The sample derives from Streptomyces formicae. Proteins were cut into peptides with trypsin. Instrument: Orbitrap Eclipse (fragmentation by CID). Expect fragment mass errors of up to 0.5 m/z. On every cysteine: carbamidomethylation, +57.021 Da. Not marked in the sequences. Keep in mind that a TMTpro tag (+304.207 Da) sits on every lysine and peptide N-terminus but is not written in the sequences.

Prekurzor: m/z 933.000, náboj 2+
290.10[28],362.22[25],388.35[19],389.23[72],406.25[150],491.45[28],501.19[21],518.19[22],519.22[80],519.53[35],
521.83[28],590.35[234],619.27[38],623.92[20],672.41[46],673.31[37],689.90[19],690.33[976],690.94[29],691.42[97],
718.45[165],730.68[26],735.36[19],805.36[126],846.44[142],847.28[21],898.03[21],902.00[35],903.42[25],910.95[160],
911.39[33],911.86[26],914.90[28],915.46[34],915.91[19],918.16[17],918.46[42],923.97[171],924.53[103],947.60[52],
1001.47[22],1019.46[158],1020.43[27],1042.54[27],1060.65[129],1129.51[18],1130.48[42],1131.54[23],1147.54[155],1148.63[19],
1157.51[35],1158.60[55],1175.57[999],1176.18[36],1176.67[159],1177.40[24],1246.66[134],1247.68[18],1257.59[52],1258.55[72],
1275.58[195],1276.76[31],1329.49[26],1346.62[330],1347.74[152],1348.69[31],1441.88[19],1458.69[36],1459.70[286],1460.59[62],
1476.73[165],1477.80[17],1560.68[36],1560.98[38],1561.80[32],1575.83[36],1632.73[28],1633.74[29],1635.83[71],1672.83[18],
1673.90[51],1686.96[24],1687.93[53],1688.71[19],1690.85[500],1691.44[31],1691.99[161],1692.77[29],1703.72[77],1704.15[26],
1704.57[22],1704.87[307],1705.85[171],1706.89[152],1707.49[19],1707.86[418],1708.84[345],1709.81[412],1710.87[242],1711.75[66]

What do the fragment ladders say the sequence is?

With a charge of 2+, the precursor at m/z 933.000 amounts to 1863.985 Da as a neutral molecule.

y ladder (C-terminus first), start = water + proton (19.018):
y2 290.10: +271.08 = a gap, perhaps D + R
y3 389.23: +99.13 = V
y4 518.19: +128.96 = E
y5 619.27: +101.08 = T
y6 690.33: +71.06 = A
y7 805.36: +115.03 = D
y8 918.46: +113.10 = L/I
y9 1019.46: +101.00 = T
y10 1147.54: +128.08 = Q
y11 1275.58: +128.04 = Q
y12 1346.62: +71.04 = A
y13 1459.70: +113.08 = L/I
From the final y ion to the whole peptide (MH+): 405.29 = T with the terminal +304.21

b ladder (N-terminus first), start = proton (1.007):
b1 406.25: +405.24 = T with the terminal +304.21
b2 519.22: +112.97 = L/I
b3 590.35: +71.13 = A
b4 718.45: +128.10 = Q
b5 846.44: +127.99 = Q
b6 947.60: +101.16 = T
b7 1060.65: +113.05 = L/I
b8 1175.57: +114.92 = D
b9 1246.66: +71.09 = A
b10 1347.74: +101.08 = T
b11 1476.73: +128.99 = E
b12 1575.83: +99.10 = V
b13 1690.85: +115.02 = D
The last b ion falls 156.13 short of MH+ minus water, which corresponds to R

The matched peptide reads TLAQQTLDATEVDR and has a calculated mass of 1863.986 Da. These steps cannot tell L from I.

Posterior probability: 0.99
Interpreted peaks:
- y2, 290.10
- y3, 389.23
- b1, 406.25
- a2, 491.45
- y4, 518.19
- b2, 519.22
- b3, 590.35
- y5, 619.27
- y6, 690.33
- b4, 718.45
- y7, 805.36
- b5, 846.44
- b5+i, 847.28
- y8, 918.46
- precursor-H2O^2, 923.97
- b6, 947.60
- y9-H2O, 1001.47
- y9, 1019.46
- y9+i, 1020.43
- b7-H2O, 1042.54
- b7, 1060.65
- y10-H2O, 1129.51
- y10-NH3, 1130.48
- y10-NH3+i, 1131.54
- y10, 1147.54
- y10+i, 1148.63
- b8-NH3, 1158.60
- b8, 1175.57
- b9, 1246.66
- b9+i, 1247.68
- y11-H2O, 1257.59
- y11-NH3, 1258.55
- y11, 1275.58
- y11+i, 1276.76
- y12, 1346.62
- b10, 1347.74
- b10+i, 1348.69
- b11-H2O, 1458.69
- y13, 1459.70
- y13+i, 1460.59
- b11, 1476.73
- b11+i, 1477.80
- b12, 1575.83
- b13-H2O, 1672.83
- b13-NH3, 1673.90
- b13, 1690.85